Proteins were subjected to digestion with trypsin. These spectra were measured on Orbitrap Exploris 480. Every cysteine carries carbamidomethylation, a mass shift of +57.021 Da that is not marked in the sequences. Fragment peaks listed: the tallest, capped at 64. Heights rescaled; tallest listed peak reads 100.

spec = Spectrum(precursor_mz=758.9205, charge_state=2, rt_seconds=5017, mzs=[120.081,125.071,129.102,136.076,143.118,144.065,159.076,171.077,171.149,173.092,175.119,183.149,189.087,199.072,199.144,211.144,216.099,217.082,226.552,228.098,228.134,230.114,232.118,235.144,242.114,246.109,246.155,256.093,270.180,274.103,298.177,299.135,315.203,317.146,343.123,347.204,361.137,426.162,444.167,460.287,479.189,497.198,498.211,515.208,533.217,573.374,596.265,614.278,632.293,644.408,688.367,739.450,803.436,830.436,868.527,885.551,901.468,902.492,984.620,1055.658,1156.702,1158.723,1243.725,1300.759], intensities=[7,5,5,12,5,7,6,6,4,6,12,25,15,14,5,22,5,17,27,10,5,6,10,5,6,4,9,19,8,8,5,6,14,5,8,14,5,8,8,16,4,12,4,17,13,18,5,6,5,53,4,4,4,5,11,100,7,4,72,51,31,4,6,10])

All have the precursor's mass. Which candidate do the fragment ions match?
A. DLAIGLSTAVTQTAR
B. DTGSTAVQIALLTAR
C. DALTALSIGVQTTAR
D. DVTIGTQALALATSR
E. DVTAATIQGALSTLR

Option B. Number of matched b and y ions: 3 for A, 17 for B, 3 for C, 1 for D and 1 for E.

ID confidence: very strong, 99%
Marked peaks: {"y1 +R": 175.119, "y2 +A": 246.155, "y3 +T": 347.204, "y4 +L": 460.287, "y5 +L": 573.374, "y6 +A": 644.408, "y8 +QI": 885.551, "y9 +V": 984.620, "y10 +A": 1055.658, "y11 +T": 1156.702, "y12 +S": 1243.725, "y13 +G": 1300.759, "b2 +DT": 217.082, "b3 +G": 274.103, "b4 +S": 361.137, "b6 +TA": 533.217, "b7 +V": 632.293, "y8-NH3": 868.527, "b2-H2O": 199.072, "b3-H2O": 256.093, "b4-H2O": 343.123, "b5-H2O": 444.167, "b6-H2O": 515.208, "b7-H2O": 614.278, "a2": 189.087, "a3": 246.109, "int(TG)": 159.076, "int(TA)": 173.092, "int(VQ)": 228.134, "int(GSTA)": 317.146}